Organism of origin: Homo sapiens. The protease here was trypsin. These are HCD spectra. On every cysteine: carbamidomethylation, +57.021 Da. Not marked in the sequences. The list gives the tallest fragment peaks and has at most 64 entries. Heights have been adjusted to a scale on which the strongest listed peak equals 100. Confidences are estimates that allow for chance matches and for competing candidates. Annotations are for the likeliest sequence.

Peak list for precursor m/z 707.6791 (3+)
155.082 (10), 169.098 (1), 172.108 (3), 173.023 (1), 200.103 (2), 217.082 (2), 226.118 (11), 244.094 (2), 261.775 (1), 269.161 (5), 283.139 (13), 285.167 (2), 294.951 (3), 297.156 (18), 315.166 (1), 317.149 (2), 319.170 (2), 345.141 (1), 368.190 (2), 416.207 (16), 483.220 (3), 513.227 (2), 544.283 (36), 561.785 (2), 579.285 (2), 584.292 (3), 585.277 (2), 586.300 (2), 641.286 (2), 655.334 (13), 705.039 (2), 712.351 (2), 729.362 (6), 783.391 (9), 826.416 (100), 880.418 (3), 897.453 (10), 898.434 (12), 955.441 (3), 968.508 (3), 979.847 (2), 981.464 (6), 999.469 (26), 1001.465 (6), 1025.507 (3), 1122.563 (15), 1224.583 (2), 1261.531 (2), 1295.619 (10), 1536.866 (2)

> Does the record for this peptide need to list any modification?
None.

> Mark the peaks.
m/z 319.17: y3
m/z 544.28: y6
m/z 729.36: y8
m/z 826.42: y9
m/z 897.45: y10
m/z 1025.51: y12
m/z 1122.56: y13
m/z 561.79: y13(2+)
m/z 285.17: b2
m/z 416.21: b3
m/z 584.29: b5
m/z 655.33: b6
m/z 783.39: b7
m/z 999.47: b9
m/z 1224.58: b12
m/z 1295.62: b13
m/z 880.42: b8-H2O
m/z 981.46: b9-H2O
m/z 155.08: PG internal
m/z 169.10: PA internal
m/z 172.11: AQ-CO internal
m/z 200.10: AQ internal
m/z 217.08: DT internal
m/z 226.12: QP internal
m/z 244.09: QD internal
m/z 283.14: PGQ internal
m/z 297.16: PGAA internal
m/z 345.14: QDT internal
m/z 368.19: PAAQ internal
m/z 483.22: PAAQD internal

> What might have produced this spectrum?
RQMPAAQDTPGAAPGQPGAGSR, probability 0.99